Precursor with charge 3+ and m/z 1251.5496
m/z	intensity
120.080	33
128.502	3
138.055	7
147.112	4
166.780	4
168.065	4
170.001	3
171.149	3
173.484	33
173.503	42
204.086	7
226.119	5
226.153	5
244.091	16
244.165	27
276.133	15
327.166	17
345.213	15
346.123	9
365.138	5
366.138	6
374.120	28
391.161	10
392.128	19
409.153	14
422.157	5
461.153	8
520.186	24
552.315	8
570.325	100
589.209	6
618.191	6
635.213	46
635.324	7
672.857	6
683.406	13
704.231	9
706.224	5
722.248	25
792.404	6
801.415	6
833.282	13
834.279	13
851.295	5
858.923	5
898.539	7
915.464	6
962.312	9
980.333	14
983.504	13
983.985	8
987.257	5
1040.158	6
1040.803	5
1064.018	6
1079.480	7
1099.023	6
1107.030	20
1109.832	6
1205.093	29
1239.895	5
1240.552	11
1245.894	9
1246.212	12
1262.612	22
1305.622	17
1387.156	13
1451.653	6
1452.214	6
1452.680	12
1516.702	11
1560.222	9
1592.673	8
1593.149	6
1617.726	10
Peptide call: C[Pyro-carbamidomethyl]TFQDSEEYSNPVSC[Carbamidomethyl]HLDQQSTEESKIPQTPK (70%)
Matched peaks: 570.325 (y5) | 635.213 (b5) | 120.080 (Imm-F) | 1205.093 (y21(2+)) | 374.120 (b3-H2O) | 244.165 (y2) | 722.248 (b6) | 520.186 (b4) | 1107.030 (y19(2+)) | 392.128 (b3) | 1305.622 (y23(2+)) | 327.166 (PQT internal) | 244.091 (QD internal) | 276.133 (FQ internal) | 345.213 (y3) | 980.333 (b8) | 834.279 (b7-H2O 13C) | 1387.156 (y24(2+)) | 833.282 (b7-H2O) | 683.406 (y6) | 983.504 (y17(2+)) | 391.161 (FQD internal) | 1245.894 (precursor-NH3(3+)) | 704.231 (b6-H2O) | 346.123 (SEE internal) | 962.312 (b8-H2O) | 552.315 (y5-H2O) | 461.153 (DSEE internal) | 898.539 (y8) | 672.857 (y12(2+)) | 618.191 (b5-NH3) | 792.404 (y14-NH3(2+)) | 851.295 (b7) | 226.119 (PQ internal) | 226.153 (y2-H2O) | 422.157 (EEY internal) | 147.112 (y1)

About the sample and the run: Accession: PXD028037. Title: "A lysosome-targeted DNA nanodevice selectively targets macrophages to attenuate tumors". This sample is of Mus musculus origin. Cells lysed in 4% sodium deoxycholate, reduced with DTT, alkylated with iodoacetamide, trypsin digested overnight, SDC removed by TFA precipitation, desalted on Oasis HLB µElution plate; LC-MS/MS on Orbitrap Fusion Lumos. The peptides result from digestion with trypsin. Acquisition: HCD on Orbitrap Fusion Lumos.